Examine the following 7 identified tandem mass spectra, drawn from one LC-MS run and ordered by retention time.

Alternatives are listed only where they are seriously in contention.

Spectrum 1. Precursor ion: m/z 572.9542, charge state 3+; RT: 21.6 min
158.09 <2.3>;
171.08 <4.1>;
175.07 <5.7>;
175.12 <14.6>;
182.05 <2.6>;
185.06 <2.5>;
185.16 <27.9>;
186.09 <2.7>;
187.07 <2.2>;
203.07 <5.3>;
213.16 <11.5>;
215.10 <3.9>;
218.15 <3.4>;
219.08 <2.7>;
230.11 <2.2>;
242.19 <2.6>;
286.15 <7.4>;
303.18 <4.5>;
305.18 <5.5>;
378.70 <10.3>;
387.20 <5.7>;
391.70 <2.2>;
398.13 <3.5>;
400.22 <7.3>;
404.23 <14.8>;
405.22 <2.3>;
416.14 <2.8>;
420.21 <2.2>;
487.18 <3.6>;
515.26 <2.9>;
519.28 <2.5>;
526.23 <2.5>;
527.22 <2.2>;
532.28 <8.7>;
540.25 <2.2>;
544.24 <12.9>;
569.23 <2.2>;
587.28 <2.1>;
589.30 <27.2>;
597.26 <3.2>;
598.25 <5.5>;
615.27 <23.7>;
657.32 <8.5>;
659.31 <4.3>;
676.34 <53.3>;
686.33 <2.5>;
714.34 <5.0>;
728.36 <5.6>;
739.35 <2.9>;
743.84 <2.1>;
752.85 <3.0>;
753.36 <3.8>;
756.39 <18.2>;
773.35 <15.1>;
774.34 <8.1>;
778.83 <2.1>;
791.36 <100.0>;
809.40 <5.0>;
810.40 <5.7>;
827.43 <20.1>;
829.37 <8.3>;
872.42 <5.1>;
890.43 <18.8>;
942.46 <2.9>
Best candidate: VLKEGNDAVDSGQTQR (99%)
Elemental formula: C69H117N23O28; Theoretical neutral mass: 1715.8438 Da; Intensity explained: 81%; Bond coverage: 10 of 15; Protein: Transcriptional regulator, GntR family (Rmet_3629, Q1LH75)
Peak assignments: 158.09 = y1-NH3+ | 175.07 = DS-CO internal | 175.12 = y1+ | 185.06 = DS-H2O internal | 185.16 = a2+ | 186.09 = GQ internal | 187.07 = EG internal | 203.07 = DS internal | 213.16 = b2+ | 215.10 = VD internal | 230.11 = QT internal | 242.19 = LK internal | 286.15 = y2-NH3+ | 303.18 = y2+ | 378.70 = b7++ | 387.20 = y3-NH3+ | 404.23 = y3+ | 416.14 = EGND internal | 515.26 = y4-NH3+ | 532.28 = y4+ | 589.30 = y5+ | 615.27 = y12-H2O++ | 657.32 = b13++ | 659.31 = y6-NH3+ | 676.34 = y6+ | 743.84 = y14-H2O++ | 752.85 = y14++ | 753.36 = y14++ isotope | 756.39 = b7+ | 773.35 = y7-H2O+ | 774.34 = y7-NH3+ | 791.36 = y7+ | 810.40 = b8-NH3+ | 827.43 = b8+ | 872.42 = y8-H2O+ | 890.43 = y8+

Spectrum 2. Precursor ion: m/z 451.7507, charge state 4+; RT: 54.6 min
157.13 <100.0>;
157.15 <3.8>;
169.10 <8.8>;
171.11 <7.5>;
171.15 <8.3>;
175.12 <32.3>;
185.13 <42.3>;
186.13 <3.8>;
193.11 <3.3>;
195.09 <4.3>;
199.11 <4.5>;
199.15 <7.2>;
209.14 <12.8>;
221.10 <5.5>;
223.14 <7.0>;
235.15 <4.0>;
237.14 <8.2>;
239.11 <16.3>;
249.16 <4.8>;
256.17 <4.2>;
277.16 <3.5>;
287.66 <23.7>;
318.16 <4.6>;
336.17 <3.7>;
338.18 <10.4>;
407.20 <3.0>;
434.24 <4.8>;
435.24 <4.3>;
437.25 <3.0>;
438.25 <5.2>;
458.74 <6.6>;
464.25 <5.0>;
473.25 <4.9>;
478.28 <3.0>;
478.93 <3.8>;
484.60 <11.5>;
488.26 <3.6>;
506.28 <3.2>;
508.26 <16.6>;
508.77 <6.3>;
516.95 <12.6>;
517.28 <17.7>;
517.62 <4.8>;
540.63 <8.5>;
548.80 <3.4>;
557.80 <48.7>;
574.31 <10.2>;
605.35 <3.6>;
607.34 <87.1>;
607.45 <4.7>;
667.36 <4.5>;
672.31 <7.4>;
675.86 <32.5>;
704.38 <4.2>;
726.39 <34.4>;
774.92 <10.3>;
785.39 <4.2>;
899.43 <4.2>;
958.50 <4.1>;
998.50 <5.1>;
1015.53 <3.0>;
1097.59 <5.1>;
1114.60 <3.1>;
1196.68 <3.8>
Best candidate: ALAPTHVVVNIDENRR (99%)
Elemental formula: C77H130N26O24; Theoretical neutral mass: 1802.9751 Da; Intensity explained: 86%; Bond coverage: 11 of 15; Protein: Periplasmic metal ion binding protein (Rmet_0100, Q1LS90)
Peak assignments: 157.13 = a2+ | 169.10 = AP internal | 171.11 = PT-CO internal | 171.15 = VV-CO internal | 175.12 = y1+ | 185.13 = b2+ | 199.11 = PT internal | 199.15 = VV internal | 209.14 = HV-CO internal | 221.10 = TH-H2O internal | 223.14 = y3++ | 237.14 = HV internal | 239.11 = TH internal | 256.17 = b3+ | 287.66 = y4++ | 336.17 = y5-H2O++ | 338.18 = THV internal | 407.20 = APTH internal | 437.25 = THVV internal | 458.74 = y7++ | 484.60 = y12+++ | 508.26 = y8++ | 516.95 = y13+++ | 517.28 = y13+++ isotope | 540.63 = y14+++ | 548.80 = y9-H2O++ | 557.80 = y9++ | 574.31 = y4+ | 607.34 = y10++ | 667.36 = y11-NH3++ | 672.31 = y5-NH3+ | 675.86 = y11++ | 726.39 = y12++ | 774.92 = y13++ | 785.39 = y6-NH3+ | 899.43 = y7-NH3+ | 998.50 = y8-NH3+ | 1015.53 = y8+ | 1114.60 = y9+

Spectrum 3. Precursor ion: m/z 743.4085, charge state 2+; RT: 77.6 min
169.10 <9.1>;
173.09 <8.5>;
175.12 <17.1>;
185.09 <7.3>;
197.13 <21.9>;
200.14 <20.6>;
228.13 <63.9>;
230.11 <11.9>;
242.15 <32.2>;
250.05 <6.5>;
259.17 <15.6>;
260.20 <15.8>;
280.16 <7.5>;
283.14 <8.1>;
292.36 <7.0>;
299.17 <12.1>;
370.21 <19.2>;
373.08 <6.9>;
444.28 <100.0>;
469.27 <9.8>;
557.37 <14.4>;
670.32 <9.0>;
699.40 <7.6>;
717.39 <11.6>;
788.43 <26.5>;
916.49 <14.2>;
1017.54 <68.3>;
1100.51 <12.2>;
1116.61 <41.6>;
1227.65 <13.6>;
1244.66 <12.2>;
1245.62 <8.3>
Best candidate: AAVQVTQAC[Carbamidomethyl]LPSLK (99%)
Elemental formula: C64H112N18O20S; Theoretical neutral mass: 1484.8021 Da; Intensity explained: 79%; Bond coverage: 9 of 13; Protein: Short-chain dehydrogenase/reductase SDR (Rmet_1924, Q1LM23)
Peak assignments: 185.09 = PS internal | 200.14 = VQ-CO internal | 228.13 = VQ internal | 230.11 = TQ internal | 242.15 = b3+ | 260.20 = y2+ | 299.17 = AVQ internal | 370.21 = b4+ | 444.28 = y4+ | 469.27 = b5+ | 557.37 = y5+ | 699.40 = y6-H2O+ | 717.39 = y6+ | 788.43 = y7+ | 916.49 = y8+ | 1017.54 = y9+ | 1116.61 = y10+ | 1227.65 = y11-NH3+ | 1244.66 = y11+

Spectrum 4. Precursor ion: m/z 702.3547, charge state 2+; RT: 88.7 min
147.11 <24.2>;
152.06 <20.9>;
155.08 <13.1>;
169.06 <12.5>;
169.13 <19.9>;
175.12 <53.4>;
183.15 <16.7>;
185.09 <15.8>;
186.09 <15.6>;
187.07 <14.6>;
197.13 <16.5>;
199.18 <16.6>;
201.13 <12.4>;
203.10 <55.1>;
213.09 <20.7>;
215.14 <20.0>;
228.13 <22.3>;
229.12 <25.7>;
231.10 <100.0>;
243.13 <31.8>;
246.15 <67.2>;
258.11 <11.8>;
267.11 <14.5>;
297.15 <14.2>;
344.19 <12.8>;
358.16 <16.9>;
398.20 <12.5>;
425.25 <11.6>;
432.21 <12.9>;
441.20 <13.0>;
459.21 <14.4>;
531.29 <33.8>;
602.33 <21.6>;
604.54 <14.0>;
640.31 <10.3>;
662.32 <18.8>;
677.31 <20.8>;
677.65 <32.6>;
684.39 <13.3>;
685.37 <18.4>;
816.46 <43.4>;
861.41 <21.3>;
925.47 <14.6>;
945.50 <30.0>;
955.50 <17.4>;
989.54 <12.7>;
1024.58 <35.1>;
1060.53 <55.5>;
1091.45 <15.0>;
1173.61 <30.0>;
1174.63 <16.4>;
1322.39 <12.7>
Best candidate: TELDEITAGLDAR (99%)
Elemental formula: C58H98N16O24; Theoretical neutral mass: 1402.6940 Da; Intensity explained: 56%; Bond coverage: 8 of 12; Protein: Acyl-CoA synthetase (AMP-forming)/AMP-acid ligase II (Rmet_0610, Q1LQT0)
Peak assignments: 175.12 = y1+ | 187.07 = DA internal | 197.13 = IT-H2O internal | 201.13 = LD-CO internal | 203.10 = a2+ | 213.09 = b2-H2O+ | 215.14 = IT internal | 229.12 = LD internal | 231.10 = b2+ | 243.13 = EL internal | 246.15 = y2+ | 441.20 = b4-H2O+ | 459.21 = b4+ | 531.29 = y5+ | 602.33 = y6+ | 685.37 = y7-H2O+ | 816.46 = y8+ | 945.50 = y9+ | 1060.53 = y10+ | 1173.61 = y11+

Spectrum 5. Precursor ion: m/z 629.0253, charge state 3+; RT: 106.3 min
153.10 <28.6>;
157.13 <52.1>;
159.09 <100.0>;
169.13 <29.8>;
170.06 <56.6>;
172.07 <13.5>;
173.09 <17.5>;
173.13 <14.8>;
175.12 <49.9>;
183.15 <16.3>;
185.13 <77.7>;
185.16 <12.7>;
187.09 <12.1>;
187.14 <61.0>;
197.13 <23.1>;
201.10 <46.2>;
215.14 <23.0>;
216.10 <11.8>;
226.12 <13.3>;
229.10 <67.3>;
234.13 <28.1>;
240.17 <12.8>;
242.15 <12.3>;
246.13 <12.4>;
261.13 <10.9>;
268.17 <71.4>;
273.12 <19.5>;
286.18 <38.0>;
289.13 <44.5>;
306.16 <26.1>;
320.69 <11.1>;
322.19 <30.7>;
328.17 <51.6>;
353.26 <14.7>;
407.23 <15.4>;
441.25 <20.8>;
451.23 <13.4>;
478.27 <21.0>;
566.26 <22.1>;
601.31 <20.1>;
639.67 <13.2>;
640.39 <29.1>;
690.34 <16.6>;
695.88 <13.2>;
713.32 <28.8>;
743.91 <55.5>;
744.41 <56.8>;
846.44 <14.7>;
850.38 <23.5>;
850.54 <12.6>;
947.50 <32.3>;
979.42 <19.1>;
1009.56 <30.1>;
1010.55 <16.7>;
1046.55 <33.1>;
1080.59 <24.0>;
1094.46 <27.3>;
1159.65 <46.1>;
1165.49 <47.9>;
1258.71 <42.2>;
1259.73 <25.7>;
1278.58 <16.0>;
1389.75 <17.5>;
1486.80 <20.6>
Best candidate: IATIPMVLVTRPDAPYK (99%)
Elemental formula: C87H145N21O23S; Theoretical neutral mass: 1884.0543 Da; Intensity explained: 37%; Bond coverage: 12 of 16; Protein: Extra-cytoplasmic solute receptor protein (bug, Q1LFI6)
Peak assignments: 157.13 = a2+ | 185.13 = b2+ | 268.17 = b3-H2O+ | 286.18 = b3+ | 328.17 = PMV internal | 407.23 = y3+ | 441.25 = IPMV internal | 478.27 = y4+ | 690.34 = y6+ | 695.88 = b13-NH3++ | 743.91 = y13++ | 744.41 = y13++ isotope | 846.44 = y7+ | 947.50 = y8+ | 1046.55 = y9+ | 1159.65 = y10+ | 1258.71 = y11+ | 1389.75 = y12+ | 1486.80 = y13+
Likely also present: WFGNTLADEHFDEFR/3 at m/z 628.62, with 175.12 = y1+ | 322.19 = y2+ | 451.23 = y3+ | 566.26 = y4+ | 850.38 = y6+ | 979.42 = y7+ | 1094.46 = y8+ | 1165.49 = y9+ | 1278.58 = y10+

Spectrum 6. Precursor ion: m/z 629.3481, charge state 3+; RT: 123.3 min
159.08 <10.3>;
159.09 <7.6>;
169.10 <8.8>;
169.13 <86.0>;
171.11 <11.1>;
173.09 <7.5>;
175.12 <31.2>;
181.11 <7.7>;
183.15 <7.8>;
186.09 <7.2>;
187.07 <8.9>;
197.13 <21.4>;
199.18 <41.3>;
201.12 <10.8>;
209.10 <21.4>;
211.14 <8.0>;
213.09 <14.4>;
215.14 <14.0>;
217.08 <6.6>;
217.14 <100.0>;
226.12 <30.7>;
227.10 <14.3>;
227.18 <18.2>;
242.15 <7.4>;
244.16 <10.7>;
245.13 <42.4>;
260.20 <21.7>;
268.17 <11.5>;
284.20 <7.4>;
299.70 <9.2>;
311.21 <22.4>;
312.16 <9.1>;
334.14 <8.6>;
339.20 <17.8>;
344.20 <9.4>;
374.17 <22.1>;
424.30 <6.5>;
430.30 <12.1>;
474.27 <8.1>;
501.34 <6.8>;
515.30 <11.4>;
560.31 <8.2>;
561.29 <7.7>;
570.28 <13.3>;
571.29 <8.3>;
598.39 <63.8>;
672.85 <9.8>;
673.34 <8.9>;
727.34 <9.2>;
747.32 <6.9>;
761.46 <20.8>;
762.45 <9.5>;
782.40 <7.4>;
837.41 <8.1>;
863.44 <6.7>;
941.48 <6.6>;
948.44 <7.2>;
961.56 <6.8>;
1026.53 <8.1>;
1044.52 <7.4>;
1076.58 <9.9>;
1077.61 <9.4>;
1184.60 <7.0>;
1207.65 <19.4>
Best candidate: IMLIAHMDTVYPAGILK (99%)
Elemental formula: C87H144N20O22S2; Theoretical neutral mass: 1885.0205 Da; Intensity explained: 39%; Bond coverage: 11 of 16; Protein: Glutamate carboxypeptidase, metallopeptidase (Rmet_4870, Q1LDP4)
Peak assignments: 217.14 = a2+ | 226.12 = PAG internal | 242.15 = AGI internal | 245.13 = b2+ | 260.20 = y2+ | 284.20 = GIL internal | 299.70 = y6++ | 339.20 = PAGI internal | 430.30 = y4+ | 501.34 = y5+ | 598.39 = y6+ | 672.85 = y12++ | 761.46 = y7+ | 961.56 = y9+ | 1026.53 = b9+ | 1076.58 = y10+ | 1207.65 = y11+

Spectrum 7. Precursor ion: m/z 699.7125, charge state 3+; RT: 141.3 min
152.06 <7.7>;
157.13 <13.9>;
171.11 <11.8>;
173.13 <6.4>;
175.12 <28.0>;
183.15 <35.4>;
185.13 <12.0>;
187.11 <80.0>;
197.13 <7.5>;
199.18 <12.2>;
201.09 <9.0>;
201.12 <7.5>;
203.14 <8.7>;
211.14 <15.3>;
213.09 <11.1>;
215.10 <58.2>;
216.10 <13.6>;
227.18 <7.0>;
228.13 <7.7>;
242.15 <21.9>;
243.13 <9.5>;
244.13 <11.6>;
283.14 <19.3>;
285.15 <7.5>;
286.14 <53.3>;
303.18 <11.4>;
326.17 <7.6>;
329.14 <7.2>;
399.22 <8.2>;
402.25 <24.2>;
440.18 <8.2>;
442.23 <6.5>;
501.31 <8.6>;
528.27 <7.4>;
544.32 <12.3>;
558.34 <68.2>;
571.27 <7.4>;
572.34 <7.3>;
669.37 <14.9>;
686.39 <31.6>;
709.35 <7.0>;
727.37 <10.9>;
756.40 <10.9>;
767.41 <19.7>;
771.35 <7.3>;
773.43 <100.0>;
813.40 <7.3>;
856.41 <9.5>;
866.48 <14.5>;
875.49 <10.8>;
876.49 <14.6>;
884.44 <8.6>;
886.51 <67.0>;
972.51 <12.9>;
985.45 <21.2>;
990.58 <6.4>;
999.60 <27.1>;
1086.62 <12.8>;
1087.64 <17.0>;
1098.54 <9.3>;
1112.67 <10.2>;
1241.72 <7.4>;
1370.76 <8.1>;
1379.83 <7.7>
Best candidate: DVALEQAEELLLSQGVVQR (99%)
Elemental formula: C90H153N25O32; Theoretical neutral mass: 2096.1113 Da; Intensity explained: 72%; Bond coverage: 16 of 18; Protein: Pyruvate kinase (pykA1, Q1LR38)
Peak assignments: 157.13 = AL-CO internal | 171.11 = VA internal | 173.13 = LS-CO internal | 175.12 = y1+ | 185.13 = AL internal | 187.11 = a2+ | 199.18 = LL-CO internal | 201.09 = AE internal | 201.12 = LS internal | 215.10 = b2+ | 216.10 = SQ internal | 227.18 = LL internal | 228.13 = VQ internal | 243.13 = LE internal | 285.15 = QGV internal | 286.14 = b3+ | 303.18 = y2+ | 329.14 = EQA internal | 399.22 = b4+ | 402.25 = y3+ | 442.23 = ALEQ internal | 501.31 = y4+ | 528.27 = b5+ | 558.34 = y5+ | 669.37 = y6-NH3+ | 686.39 = y6+ | 709.35 = b7-H2O+ | 727.37 = b7+ | 756.40 = y7-NH3+ | 773.43 = y7+ | 856.41 = b8+ | 886.51 = y8+ | 985.45 = b9+ | 999.60 = y9+ | 1098.54 = b10+ | 1112.67 = y10+ | 1241.72 = y11+ | 1370.76 = y12+

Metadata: The origin of the sample is Cupriavidus metallidurans CH34. Experimental condition: medium: Tris-buffered mineral salt medium with sodium gluconate. Digestion: trypsin. Spectra were recorded on Orbitrap Exploris 480 using HCD fragmentation.